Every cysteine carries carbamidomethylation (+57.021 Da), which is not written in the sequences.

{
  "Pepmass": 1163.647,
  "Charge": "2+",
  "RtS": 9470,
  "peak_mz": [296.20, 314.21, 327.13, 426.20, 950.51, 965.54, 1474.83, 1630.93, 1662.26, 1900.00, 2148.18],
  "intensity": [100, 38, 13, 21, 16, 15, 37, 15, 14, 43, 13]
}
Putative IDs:
1. VTIIPGDGVGPELIYTVQDIVK (60%)
2. something unlisted (40%)
Measured neutral mass: 2325.279 Da
Matched peaks: 296.20 -> b3-18 | 314.21 -> b3 | 327.13 -> internal PGDG | 426.20 -> internal PGDGV | 950.51 -> y18^2 | 965.54 -> y8 | 1474.83 -> y13 | 1630.93 -> y15 | 1900.00 -> y18

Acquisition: The sample analysed here came from Caenorhabditis elegans. Recorded for this sample: material: whole animals, neuronal proteins labelled by TurboID; genotype: pkc-1(nj3) loss of function; pan-neuronal TurboID; time: young adult; extract: streptavidin-enriched proteins, total peptides. Peptides were generated by digestion with trypsin. Spectra from Q Exactive HF, fragmentation method HCD.